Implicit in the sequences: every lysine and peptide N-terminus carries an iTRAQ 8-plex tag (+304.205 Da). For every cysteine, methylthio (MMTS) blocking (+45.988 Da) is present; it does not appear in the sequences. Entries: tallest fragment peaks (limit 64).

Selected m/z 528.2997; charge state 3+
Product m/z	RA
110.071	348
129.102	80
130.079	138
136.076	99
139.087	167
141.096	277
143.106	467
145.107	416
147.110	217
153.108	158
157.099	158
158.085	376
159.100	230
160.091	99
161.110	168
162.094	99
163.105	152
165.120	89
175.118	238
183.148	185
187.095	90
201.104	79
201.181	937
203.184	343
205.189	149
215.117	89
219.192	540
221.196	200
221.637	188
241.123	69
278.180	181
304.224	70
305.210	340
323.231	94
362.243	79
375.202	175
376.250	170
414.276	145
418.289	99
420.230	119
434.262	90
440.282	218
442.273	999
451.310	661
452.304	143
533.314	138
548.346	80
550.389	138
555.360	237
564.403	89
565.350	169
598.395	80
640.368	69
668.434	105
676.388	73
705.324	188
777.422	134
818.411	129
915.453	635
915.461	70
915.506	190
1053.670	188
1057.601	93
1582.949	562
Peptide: HILPLTNDAER
Reliability: 99%
Chemical formula: C62[13C]7H115N20[15N]O21
Theoretical neutral mass: 1581.8782 Da
Bond coverage: 8 of 10
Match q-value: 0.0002
Source protein: Integrin beta-6 (ITGB6, P18564)
Marked peaks:
imm(H)	110.071
y1	175.118
b1²⁺	221.637
b2²⁺	278.180
tag ion	305.210
y3	375.202
a1	414.276
b1	442.273
b2	555.360
b9²⁺	640.368
b3	668.434
y6	705.324
y7	818.411
y8	915.453

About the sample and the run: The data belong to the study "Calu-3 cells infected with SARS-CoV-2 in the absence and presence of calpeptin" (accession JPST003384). Source organism: Homo sapiens. Conditions of this sample: strain: Calu-3; material: cells. The proteins underwent trypsin digestion. Instrument of acquisition: TripleTOF 5600.